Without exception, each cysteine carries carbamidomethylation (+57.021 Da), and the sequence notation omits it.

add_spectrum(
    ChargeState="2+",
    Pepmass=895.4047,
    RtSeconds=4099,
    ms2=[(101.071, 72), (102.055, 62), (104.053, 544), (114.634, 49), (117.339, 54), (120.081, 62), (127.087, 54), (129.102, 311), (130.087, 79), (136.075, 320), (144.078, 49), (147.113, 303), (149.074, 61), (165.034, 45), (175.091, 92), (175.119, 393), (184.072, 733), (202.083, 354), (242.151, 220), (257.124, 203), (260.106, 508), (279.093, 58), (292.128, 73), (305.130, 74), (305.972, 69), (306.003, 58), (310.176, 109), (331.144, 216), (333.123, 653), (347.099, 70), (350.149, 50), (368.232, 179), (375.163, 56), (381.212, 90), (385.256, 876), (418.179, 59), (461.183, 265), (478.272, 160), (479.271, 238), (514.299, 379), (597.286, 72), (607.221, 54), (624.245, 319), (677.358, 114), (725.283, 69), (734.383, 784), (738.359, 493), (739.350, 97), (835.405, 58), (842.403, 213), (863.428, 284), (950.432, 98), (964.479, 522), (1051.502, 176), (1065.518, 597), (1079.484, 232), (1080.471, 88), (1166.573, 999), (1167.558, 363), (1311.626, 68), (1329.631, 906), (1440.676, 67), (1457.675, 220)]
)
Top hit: [Carbamyl]-SAMQYTTTEGYEPLR
Match probability: 90%
Modifications: carbamylation on the N-terminus
Elemental formula: C76H116N20O28S
Mass error: -2.2 ppm
Matched intensity: 70%
Backbone bonds with an ion: 12 of 14
Organism: Clostridioides difficile
Neutral mass: 1788.795 Da
Order taken from the database: S1-A2, P13-L14
Fragment annotation: 101.071 (Q immonium) | 102.055 (E immonium) | 104.053 (M immonium) | 136.075 (Y immonium) | 175.119 (y1) | 184.072 (b2-H2O) | 202.083 (b2) | 260.106 (internal MQ) | 292.128 (internal QY) | 305.130 (a3) | 331.144 (internal AMQ) | 333.123 (b3) | 368.232 (y3-NH3) | 385.256 (y3) | 461.183 (b4) | 514.299 (y4) | 607.221 (b5-NH3) | 624.245 (b5) | 677.358 (y5) | 725.283 (b6) | 734.383 (y6) | 863.428 (y7) | 964.479 (y8) | 1065.518 (y9) | 1166.573 (y10) | 1311.626 (y11-H2O) | 1329.631 (y11) | 1440.676 (y12-NH3) | 1457.675 (y12)

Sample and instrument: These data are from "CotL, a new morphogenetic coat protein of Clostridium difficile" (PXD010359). The biological source of the sample is Clostridioides difficile 630. Experimental condition: strain: 630; material: spores; extract: total spore proteins, urea 8 M. The digestion used trypsin. Measured on Q Exactive HF (HCD).